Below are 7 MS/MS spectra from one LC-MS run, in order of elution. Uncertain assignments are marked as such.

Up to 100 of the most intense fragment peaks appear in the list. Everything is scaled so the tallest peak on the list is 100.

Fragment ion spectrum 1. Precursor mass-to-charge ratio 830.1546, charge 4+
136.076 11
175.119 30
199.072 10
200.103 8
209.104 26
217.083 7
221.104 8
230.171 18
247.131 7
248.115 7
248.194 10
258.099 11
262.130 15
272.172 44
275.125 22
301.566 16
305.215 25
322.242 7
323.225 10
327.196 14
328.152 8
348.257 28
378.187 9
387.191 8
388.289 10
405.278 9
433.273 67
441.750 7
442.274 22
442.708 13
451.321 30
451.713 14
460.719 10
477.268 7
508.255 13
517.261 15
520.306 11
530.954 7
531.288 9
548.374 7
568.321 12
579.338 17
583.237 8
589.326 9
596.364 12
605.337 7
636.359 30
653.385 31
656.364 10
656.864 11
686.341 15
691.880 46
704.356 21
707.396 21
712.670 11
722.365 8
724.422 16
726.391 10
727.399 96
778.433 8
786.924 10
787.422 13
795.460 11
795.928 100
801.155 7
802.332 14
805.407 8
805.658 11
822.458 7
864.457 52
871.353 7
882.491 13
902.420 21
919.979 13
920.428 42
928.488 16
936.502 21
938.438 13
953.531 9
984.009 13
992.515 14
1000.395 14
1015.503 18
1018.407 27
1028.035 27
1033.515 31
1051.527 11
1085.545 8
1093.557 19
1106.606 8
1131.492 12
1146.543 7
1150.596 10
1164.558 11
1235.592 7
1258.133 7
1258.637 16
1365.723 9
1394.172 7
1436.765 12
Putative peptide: (tmtpro)-QSS(ph)DSELMAQQHHAASTGLASAAGPARPR at M+1
Posterior probability: 90%
Alternatives: (tmtpro)-QS(ph)SDSELMAQQHHAASTGLASAAGPARPR at M+1 [5%]
Chemical formula: C127[13C]7H220N43[15N]2O49PS
Calculated monoisotopic mass: 3315.5740 Da
Species: Mus musculus
Peak identities, assuming the first:
ion	m/z
y1	175.119
int(SE-H2O)	199.072
int(AQ)	200.103
int(HA)	209.104
int(SE)	217.083
int(HH-CO)	247.131
y2	272.172
int(HH)	275.125
tag ion	305.215
y6++	327.196
a1	405.278
b1	433.273
y9++	441.750
y10++	477.268
b2	520.306
y17+++	530.954
y17+++ isotope	531.288
y5-NH3	579.338
b3-H3PO4	589.326
y5	596.364
y6-NH3	636.359
y6	653.385
y14++	656.364
y14++ isotope	656.864
y15++	691.880
b4-H3PO4	704.356
y7-NH3	707.396
y7	724.422
y16++	727.399
y8-NH3	778.433
y17-H2O++	786.924
y17-NH3++	787.422
y8	795.460
y17++	795.928
b4	802.332
precursor-H3PO4++++	805.407
precursor-H3PO4++++ isotope	805.658
y18++	864.457
b5-H2O	871.353
y9	882.491
y19-NH3++	919.979
b6-H3PO4	920.428
y19++	928.488
y10-NH3	936.502
y10	953.531
y20-NH3++	984.009
y20++	992.515
b6-H2O	1000.395
b6	1018.407
y21++	1028.035
b7-H3PO4	1033.515
y22++	1093.557
y12-NH3	1106.606
b7	1131.492
b8-H3PO4	1164.558
b9-H3PO4	1235.592
y25++	1258.133
y25++ isotope	1258.637
y15-NH3	1365.723
y16-NH3	1436.765

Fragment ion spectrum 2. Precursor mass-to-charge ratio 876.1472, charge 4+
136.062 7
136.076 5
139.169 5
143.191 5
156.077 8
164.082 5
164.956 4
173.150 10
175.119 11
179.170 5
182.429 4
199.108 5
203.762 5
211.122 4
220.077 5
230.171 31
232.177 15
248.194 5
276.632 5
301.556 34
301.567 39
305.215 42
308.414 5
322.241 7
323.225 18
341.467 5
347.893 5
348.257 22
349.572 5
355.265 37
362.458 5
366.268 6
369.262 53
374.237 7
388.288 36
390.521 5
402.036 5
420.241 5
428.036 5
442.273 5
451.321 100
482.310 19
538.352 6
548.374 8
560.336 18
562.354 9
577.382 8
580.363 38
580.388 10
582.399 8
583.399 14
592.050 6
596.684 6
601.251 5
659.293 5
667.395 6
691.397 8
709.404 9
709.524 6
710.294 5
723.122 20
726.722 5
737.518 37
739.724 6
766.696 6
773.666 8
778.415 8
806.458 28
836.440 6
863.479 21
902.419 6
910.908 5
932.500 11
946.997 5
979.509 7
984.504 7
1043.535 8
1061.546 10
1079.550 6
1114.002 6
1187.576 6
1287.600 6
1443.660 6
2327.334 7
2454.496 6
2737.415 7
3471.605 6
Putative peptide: (tmtpro)-K(tmtpro)PESS(ph)K(tmtpro)DS(ph)S(ph)EDES(ph)GPEEK(tmtpro)
Posterior probability: 60%
Alternatives: (tmtpro)-K(tmtpro)PES(ph)SK(tmtpro)DS(ph)S(ph)EDES(ph)GPEEK(tmtpro) [25%]
Species: Mus musculus
Peak identities, assuming the first:
ion	m/z
tag ion	305.215
b1++	369.262
y1	451.321
b3++	482.310
b5-H3PO4++	560.336
y2-H2O	562.354
y2	580.363
y3-H2O	691.397
y3	709.404
a1	709.524
b1	737.518
y4	806.458
y5	863.479
y6-H3PO4	932.500
y7-H3PO4	1061.546

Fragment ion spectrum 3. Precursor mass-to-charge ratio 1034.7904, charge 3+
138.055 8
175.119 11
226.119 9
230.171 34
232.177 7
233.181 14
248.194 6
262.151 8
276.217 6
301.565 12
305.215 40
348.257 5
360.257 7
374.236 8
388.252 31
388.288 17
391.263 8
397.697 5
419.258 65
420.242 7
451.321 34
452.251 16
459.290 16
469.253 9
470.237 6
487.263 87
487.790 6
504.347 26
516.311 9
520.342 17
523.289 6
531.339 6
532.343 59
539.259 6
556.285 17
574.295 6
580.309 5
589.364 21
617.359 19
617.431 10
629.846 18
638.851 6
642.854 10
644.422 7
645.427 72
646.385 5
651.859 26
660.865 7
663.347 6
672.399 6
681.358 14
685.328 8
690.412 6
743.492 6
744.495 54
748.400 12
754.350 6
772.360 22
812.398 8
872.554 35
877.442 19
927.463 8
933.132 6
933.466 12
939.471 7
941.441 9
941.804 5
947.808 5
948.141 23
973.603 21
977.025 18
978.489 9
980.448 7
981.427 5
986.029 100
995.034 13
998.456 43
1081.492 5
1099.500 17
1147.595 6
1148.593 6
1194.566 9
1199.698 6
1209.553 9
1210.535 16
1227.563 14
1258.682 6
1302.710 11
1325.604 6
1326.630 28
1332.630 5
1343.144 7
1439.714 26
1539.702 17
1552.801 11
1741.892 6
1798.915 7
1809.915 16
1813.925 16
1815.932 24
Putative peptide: (tmtpro)-M(ox)AGTMET(ph)SEMVNGAAEQRTSS(ph)K(tmtpro) at M+2
Posterior probability: 20%
Alternatives: (tmtpro)-M(ox)AGTMETS(ph)EMVNGAAEQRTSS(ph)K(tmtpro) at M+2 [15%]; (tmtpro)-M(ox)AGTMETSEMVNGAAEQRTS(ph)S(ph)K(tmtpro) at M+2 [10%]; (tmtpro)-M(ox)AGTMETSEMVN(deam)GAAEQRT(ph)S(ph)SK(tmtpro) at M+1 [10%]
Peak identities, assuming the first:
ion	m/z
tag ion	305.215
y1	451.321
b1	452.251
b2-CH4SO	459.290
b3-CH4SO	516.311
y2-H3PO4	520.342
b2	523.289
b3	580.309
b4-CH4SO	617.359
y10-H3PO4++	660.865
b4-H2O	663.347
b4	681.358
b5-CH4SO	748.400
b5	812.398
b6-CH4SO	877.442
b6	941.441

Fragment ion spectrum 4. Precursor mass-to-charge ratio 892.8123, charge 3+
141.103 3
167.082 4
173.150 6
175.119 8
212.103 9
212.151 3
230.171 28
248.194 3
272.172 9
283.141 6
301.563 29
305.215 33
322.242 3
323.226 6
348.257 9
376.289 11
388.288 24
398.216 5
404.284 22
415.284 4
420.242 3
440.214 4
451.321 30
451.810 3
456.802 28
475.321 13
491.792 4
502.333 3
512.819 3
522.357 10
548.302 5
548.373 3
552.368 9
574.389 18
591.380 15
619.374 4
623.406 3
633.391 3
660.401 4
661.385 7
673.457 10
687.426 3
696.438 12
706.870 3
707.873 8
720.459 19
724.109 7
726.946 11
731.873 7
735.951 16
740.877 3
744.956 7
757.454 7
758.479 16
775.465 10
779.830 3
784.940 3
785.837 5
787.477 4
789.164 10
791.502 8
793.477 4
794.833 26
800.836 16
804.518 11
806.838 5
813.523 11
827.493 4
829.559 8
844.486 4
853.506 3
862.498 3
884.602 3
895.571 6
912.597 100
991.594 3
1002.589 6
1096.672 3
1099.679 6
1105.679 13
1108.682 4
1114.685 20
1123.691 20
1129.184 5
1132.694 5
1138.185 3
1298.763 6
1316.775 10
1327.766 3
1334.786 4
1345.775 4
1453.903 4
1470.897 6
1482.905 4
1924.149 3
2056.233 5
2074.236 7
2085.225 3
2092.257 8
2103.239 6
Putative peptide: (tmtpro)-VAVVRT(ph)PPK(tmtpro)S(ph)PSAS(ph)K(tmtpro)
Posterior probability: 85%
Alternatives: (tmtpro)-VAVVRT(ph)PPK(tmtpro)S(ph)PS(ph)ASK(tmtpro) [10%]
Chemical formula: C91[13C]21H196N23[15N]6O38P3
Calculated monoisotopic mass: 2675.4036 Da
Species: Mus musculus
Peak identities, assuming the first:
ion	m/z
tag ion	305.215
a1	376.289
b1	404.284
b5++	415.284
y1	451.321
b6-H3PO4++	456.802
b2	475.321
b3	574.389
y3-H3PO4	591.380
b4	673.457
y5-H3PO4	775.465
y9-H3PO4++	784.940
b5	829.559
b10-H3PO4++	853.506
b6-H3PO4	912.597

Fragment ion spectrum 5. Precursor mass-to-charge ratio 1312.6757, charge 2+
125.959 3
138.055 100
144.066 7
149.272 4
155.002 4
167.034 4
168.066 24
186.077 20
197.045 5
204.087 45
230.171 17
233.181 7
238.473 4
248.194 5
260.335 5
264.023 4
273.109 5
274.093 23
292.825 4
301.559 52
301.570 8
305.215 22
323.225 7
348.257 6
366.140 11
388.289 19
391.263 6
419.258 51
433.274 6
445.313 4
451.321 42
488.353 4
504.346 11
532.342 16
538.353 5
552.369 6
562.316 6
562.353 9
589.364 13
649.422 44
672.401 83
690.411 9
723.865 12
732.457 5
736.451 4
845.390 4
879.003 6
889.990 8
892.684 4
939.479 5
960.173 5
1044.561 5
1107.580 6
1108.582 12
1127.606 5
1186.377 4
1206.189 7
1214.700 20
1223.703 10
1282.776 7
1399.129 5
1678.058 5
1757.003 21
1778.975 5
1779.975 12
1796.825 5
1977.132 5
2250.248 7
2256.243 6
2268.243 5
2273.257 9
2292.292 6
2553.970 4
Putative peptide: (tmtpro)-NLGTPTSST(ph)PRPSIT(ph)PTK(tmtpro) at M+1
Posterior probability: 35%
Alternatives: (tmtpro)-NLGTPT(ph)SSTPRPSIT(ph)PTK(tmtpro) at M+1 [25%]; (tmtpro)-NLGTPTS(ph)STPRPSIT(ph)PTK(tmtpro) at M+1 [15%]; (tmtpro)-NLGTPTSS(ph)TPRPSIT(ph)PTK(tmtpro) at M+1 [10%]
Peak identities, assuming the first:
ion	m/z
tag ion	305.215
a1	391.263
b1	419.258
y1	451.321
a2	504.346
b2	532.342
y2	552.369
b3	589.364
y3	649.422
b4-H2O	672.401
b4	690.411
y4-H3PO4	732.457
b8-H2O	1044.561
y7	1127.606
y9-H3PO4	1282.776

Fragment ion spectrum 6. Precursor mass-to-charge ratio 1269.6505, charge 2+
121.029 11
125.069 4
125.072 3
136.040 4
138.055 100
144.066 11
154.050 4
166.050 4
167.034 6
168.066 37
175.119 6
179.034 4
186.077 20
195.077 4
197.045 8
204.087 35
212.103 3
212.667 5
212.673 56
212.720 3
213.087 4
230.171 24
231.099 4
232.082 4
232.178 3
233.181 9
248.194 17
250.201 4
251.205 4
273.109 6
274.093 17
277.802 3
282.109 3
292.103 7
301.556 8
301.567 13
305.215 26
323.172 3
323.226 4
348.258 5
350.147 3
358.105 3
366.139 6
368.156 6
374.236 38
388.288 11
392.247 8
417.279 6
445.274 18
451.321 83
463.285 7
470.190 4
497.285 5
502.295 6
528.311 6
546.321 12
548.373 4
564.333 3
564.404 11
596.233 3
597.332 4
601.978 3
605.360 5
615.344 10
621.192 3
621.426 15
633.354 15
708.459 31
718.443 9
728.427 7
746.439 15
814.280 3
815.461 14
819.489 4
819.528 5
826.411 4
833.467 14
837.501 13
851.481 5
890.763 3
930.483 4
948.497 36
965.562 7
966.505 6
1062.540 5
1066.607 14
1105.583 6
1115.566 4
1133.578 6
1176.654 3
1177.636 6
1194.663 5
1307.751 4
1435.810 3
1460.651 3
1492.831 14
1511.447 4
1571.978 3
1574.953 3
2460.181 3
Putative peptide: (tmtpro)-SATS(ph)LSN(deam)GGAIQTQESGIK(tmtpro)
Posterior probability: 90%
Chemical formula: C91[13C]14H179N24[15N]4O41P
Calculated monoisotopic mass: 2537.2871 Da
Species: Mus musculus
Peak identities:
ion	m/z
tag ion	305.215
b1	392.247
b2-H2O	445.274
y1	451.321
b2	463.285
b3-H2O	546.321
b3	564.333
y2	564.404
y3	621.426
b4-H3PO4	633.354
y4	708.459
b5-H3PO4	746.439
y5-H2O	819.489
b5-H2O	826.411
b6-H3PO4	833.467
y5	837.501
b7-H3PO4	948.497
y6	965.562
b9-H3PO4	1062.540
y7	1066.607
b10-H3PO4	1133.578
y8-H2O	1176.654
y8-NH3	1177.636
y8	1194.663
y9	1307.751
y11	1435.810
y12	1492.831

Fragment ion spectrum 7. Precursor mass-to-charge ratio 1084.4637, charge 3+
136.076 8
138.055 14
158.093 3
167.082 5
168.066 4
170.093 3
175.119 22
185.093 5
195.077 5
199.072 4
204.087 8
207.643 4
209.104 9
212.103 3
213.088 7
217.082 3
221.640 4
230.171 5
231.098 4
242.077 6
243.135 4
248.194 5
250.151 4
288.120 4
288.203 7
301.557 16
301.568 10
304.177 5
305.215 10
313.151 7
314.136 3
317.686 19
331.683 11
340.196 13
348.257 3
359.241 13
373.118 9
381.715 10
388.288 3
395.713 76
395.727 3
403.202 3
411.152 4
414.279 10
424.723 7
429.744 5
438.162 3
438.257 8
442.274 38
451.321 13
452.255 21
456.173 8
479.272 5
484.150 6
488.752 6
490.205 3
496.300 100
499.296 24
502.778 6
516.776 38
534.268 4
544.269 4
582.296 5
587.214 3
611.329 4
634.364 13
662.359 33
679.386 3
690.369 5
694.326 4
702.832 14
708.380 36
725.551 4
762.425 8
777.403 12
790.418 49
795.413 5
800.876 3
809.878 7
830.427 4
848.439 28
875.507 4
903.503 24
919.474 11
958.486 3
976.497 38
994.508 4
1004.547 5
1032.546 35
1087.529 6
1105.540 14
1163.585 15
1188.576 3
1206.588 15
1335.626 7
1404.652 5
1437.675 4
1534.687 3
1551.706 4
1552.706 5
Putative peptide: (tmtpro)-HGYQLEMGS(ph)DVDTETEGAAS(ph)PDHALR at M+1
Posterior probability: 99%
Chemical formula: C123[13C]7H203N35[15N]2O54P2S
Calculated monoisotopic mass: 3249.3648 Da
Species: Mus musculus
Peak identities:
ion	m/z
Imm-Y	136.076
y1-NH3	158.093
y1	175.119
int(PD-CO)	185.093
int(DT-H2O)	199.072
int(HA)	209.104
int(PD)	213.088
int(DT)	217.082
b1++	221.640
int(TE)	231.098
int(LE)	243.135
b2++	250.151
int(TEG)	288.120
y2	288.203
tag ion	305.215
b3++	331.683
y3	359.241
b4++	395.713
a1	414.279
y8-H3PO4++	424.723
b1	442.274
b5++	452.255
y4-NH3	479.272
y10-H3PO4++	488.752
y4	496.300
b2	499.296
b6++	516.776
int(PDHAL)	534.268
b7++	582.296
y5	611.329
a3	634.364
b3	662.359
y6-H2O	690.369
b10-H3PO4++	702.832
y6	708.380
a4	762.425
y7-H3PO4	777.403
b4	790.418
b12-H3PO4++	809.878
y8-H3PO4	848.439
a5	875.507
b5	903.503
y9-H3PO4	919.474
y10-H3PO4	976.497
a6	1004.547
b6	1032.546
y11-H3PO4	1105.540
b7	1163.585
y12-H3PO4	1206.588
y13-H3PO4	1335.626
b10-H3PO4	1404.652
y15-H3PO4	1551.706
y15-H3PO4 isotope	1552.706

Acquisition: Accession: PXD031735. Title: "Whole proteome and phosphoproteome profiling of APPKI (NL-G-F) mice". This sample is of Mus musculus origin. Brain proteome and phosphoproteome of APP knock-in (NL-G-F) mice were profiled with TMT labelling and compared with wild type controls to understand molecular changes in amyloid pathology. Recorded for this sample: material: brain. The digest was prepared with trypsin. Mass spectrometer: Q Exactive HF. Fragmentation method: HCD.